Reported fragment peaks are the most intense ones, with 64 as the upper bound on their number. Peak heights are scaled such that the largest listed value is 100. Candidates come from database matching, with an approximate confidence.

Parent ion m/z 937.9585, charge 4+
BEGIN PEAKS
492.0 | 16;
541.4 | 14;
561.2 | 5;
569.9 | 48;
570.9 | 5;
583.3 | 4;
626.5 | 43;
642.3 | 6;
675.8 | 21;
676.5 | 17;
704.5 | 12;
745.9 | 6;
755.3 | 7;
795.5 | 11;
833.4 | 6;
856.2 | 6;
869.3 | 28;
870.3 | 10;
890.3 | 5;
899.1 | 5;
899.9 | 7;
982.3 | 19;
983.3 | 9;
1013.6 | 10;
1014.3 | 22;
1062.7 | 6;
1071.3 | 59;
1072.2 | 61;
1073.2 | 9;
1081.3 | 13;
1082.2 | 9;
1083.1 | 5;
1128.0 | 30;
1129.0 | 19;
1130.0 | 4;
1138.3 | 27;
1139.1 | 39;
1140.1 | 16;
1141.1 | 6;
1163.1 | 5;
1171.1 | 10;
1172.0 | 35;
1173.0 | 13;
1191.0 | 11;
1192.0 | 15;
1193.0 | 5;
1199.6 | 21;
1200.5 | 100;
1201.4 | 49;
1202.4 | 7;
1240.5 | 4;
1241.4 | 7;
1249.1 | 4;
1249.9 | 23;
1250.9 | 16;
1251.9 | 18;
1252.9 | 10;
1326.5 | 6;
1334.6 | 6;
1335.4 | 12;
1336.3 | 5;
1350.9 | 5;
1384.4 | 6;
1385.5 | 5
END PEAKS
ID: [+304.2054]-SSYLNIVGLVGSIDNDFC[+57.0215]GTDM[+15.9949]TIGTDSALHR
Probability: 99%
PTMs: an iTRAQ 8-plex tag on the N-terminus, carbamidomethylation on C18 and oxidation on M22
Theoretical neutral mass: 3747.8027 Da
Error: +0.6 ppm
Cleavages seen: 14 of 31
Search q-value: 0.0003
Source protein: ATP-dependent 6-phosphofructokinase (Pfkm, A0A0G2KBC7)
Position in protein: 224-255
Measured neutral mass: 3747.805 Da
Order not fixed by the main ion series: S1-Y3, V10-G11, N15-D16, F17-I24, G25-D27, S28-R32
Fragment annotation:
m/z 569.9: b8 2+
m/z 583.3: y5
m/z 626.5: b9 2+
m/z 642.3: b3
m/z 676.5: y18 3+
m/z 704.5: b11 2+
m/z 755.3: b4
m/z 856.2: y8
m/z 869.3: b5
m/z 870.3: b5 13C
m/z 899.1: y16 2+
m/z 982.3: b6
m/z 983.3: b6 13C
m/z 1014.3: y18 2+
m/z 1071.3: y19 2+
m/z 1081.3: b7
m/z 1082.2: b7 13C
m/z 1128.0: y20 2+
m/z 1191.0: y22-H2O 2+
m/z 1240.5: y23-H2O 2+
m/z 1249.9: y23 2+
m/z 1334.6: y25 2+

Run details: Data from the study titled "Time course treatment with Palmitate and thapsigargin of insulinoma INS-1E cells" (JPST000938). Material from Rattus rattus was analysed. The sample: material: INS-1E insulinoma cells; strain: INS-1E. The digestion used trypsin. Instrument: LTQ Orbitrap Velos, CID. MS2 resolution: low (0.5 m/z tolerance).